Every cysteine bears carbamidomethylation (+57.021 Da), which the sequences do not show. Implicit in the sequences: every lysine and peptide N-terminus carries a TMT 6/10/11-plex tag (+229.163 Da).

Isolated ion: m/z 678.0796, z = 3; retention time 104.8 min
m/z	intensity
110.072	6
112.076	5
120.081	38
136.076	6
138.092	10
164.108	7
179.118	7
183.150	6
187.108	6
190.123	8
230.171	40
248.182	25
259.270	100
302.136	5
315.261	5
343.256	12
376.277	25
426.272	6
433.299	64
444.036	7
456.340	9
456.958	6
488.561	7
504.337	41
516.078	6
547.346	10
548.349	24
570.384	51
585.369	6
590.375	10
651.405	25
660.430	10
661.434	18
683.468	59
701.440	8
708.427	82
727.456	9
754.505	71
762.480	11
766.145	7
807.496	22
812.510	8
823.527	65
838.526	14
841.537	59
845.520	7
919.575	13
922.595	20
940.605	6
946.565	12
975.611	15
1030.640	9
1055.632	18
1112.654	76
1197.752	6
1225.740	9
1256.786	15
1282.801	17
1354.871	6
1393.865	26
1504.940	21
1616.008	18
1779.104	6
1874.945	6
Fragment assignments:
* 120.081 = immonium F
* 187.108 = internal SV
* 230.171 = whole tag
* 302.136 = internal SVN(deam)
* 315.261 = a1
* 343.256 = b1
* 376.277 = y1
* 433.299 = y2
* 456.340 = b2
* 504.337 = y3
* 570.384 = b3
* 651.405 = y4
* 683.468 = b4
* 708.427 = y5
* 754.505 = b5
* 807.496 = y6
* 823.527 = b6-H2O
* 841.537 = b6
* 922.595 = b7-H2O
* 940.605 = b7
* 1055.632 = b8
* 1112.654 = b9
* 1197.752 = a10
* 1225.740 = b10
Best hit: IINIASVN(deam)GLVGFAGK (99%)
Modifications: deamidation on N8
Molecular formula: C88[13C]8H160N20[15N]2O25
Calculated mass: 2031.2134 Da
Precursor mass error: +1.8 ppm
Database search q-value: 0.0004
Source protein: Uncharacterized oxidoreductase YxjF (yxjF, P42317)
Residues: 134-149
Taxon: Bacillus subtilis
Neutral mass: 2031.217 Da

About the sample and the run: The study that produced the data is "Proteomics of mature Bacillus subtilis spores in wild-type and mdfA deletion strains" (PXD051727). Origin (species): Bacillus subtilis PY79. The sample: strain: PY79; material: mature spores; extract: high pH reversed-phase peptide fraction; fraction: 7. Digestion of the proteins employed trypsin. The instrument in this experiment was Orbitrap Fusion.